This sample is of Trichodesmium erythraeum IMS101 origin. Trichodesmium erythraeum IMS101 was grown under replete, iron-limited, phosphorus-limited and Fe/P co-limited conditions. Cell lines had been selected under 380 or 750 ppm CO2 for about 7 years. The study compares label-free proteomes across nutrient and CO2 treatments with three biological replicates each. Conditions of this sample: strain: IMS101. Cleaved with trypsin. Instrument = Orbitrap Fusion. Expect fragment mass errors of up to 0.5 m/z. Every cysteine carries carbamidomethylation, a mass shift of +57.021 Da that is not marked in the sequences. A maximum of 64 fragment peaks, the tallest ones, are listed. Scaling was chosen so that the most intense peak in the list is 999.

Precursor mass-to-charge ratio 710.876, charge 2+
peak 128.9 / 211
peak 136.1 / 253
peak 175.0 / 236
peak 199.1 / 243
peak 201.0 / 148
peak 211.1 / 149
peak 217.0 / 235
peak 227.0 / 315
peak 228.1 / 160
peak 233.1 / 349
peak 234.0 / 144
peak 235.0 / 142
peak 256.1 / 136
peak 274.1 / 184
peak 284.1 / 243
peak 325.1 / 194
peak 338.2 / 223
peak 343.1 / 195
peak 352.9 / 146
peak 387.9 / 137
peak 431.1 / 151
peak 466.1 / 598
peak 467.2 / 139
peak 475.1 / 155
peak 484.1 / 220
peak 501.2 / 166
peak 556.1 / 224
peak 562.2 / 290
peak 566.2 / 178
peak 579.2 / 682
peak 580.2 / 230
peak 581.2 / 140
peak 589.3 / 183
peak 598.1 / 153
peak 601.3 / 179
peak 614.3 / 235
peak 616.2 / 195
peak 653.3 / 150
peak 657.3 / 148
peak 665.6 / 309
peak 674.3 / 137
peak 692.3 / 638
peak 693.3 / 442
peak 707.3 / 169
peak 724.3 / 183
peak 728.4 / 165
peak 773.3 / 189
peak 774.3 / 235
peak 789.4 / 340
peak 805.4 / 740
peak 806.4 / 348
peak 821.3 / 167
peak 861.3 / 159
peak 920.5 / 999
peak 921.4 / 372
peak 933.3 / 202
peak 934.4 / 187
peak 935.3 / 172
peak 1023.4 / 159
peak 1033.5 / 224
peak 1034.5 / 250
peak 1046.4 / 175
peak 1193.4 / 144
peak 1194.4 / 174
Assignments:
  136.1 immonium Y
  175.0 y1
  217.0 b2
  256.1 b3-H2O
  274.1 b3
  338.2 y2
  387.9 b4
  466.1 y4
  467.2 y4 iso1
  484.1 b5-NH3
  501.2 b5
  562.2 y5-NH3
  579.2 y5
  580.2 y5 iso1
  598.1 b6-H2O
  616.2 b6
  692.3 y6
  805.4 y7
  806.4 y7 iso1
  920.5 y8
  921.4 y8 iso1
  1033.5 y9
Likeliest peptide: TDGNLDILIGAYR
Est. probability: 0.99
Formula: C62H101N17O21; Share of listed intensity explained: 47%; Cleavages seen: 10 of 12; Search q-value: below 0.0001; Organism: Trichodesmium erythraeum; Measured neutral mass: 1419.737 Da; Order taken from the database: T1-D2, G10-A11